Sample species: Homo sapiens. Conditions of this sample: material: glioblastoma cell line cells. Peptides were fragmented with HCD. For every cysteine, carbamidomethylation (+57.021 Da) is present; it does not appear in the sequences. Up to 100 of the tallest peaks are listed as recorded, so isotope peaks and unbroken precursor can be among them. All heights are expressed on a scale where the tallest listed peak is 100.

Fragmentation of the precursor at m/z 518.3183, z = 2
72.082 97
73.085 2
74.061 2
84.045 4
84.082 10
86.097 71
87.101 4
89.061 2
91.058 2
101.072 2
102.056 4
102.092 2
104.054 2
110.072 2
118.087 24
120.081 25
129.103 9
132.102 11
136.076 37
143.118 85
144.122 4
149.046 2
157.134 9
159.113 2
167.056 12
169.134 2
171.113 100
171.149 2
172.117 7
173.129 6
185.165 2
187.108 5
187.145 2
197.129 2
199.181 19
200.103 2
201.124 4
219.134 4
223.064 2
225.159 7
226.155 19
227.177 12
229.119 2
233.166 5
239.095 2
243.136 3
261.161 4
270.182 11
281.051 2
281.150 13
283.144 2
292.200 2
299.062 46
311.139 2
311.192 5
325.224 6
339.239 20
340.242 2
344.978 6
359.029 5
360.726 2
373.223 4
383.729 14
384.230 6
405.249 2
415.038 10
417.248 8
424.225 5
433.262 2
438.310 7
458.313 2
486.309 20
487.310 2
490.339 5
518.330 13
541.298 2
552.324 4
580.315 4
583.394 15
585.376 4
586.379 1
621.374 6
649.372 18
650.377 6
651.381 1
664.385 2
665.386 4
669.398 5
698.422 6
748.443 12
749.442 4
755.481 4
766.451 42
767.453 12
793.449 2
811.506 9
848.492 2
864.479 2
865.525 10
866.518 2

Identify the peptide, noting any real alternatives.
AVVPKIFYV
Estimated confidence: 99%

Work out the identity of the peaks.
118.087,y1
281.150,y2
541.298,y4
669.398,y5
766.451,y6
383.729,y6 2+
865.525,y7
433.262,y7 2+
171.113,b2
270.182,b3
755.481,b7
848.492,y7-NH3
143.118,a2
169.134,internal VP-CO
197.129,internal VP
226.155,internal PK
233.166,internal IF-CO
261.161,internal IF
283.144,internal FY-CO
311.139,internal FY
325.224,internal VPK
339.239,internal PKI
424.225,internal IFY
438.310,internal VPKI
486.309,internal PKIF
649.372,internal PKIFY
72.082,V immonium
84.082,K-NH3 immonium
86.097,L/I immonium
120.081,F immonium
136.076,Y immonium
73.085,V immonium isotope
87.101,L/I immonium isotope
144.122,a2 isotope
172.117,b2 isotope
340.242,internal PKI isotope
384.230,y6 2+ isotope
487.310,internal PKIF isotope
650.377,internal PKIFY isotope
651.381,internal PKIFY 2nd isotope
767.453,y6 isotope

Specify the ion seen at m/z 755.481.
m/z 755.481 is assigned as b7, that is, the first 7 residues (AVVPKIF), charge 1+.

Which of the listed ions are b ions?
b2, b3 and b7.

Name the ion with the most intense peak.
The signal at m/z 171.113 is annotated b2: the first 2 residues (AV), charge 1+.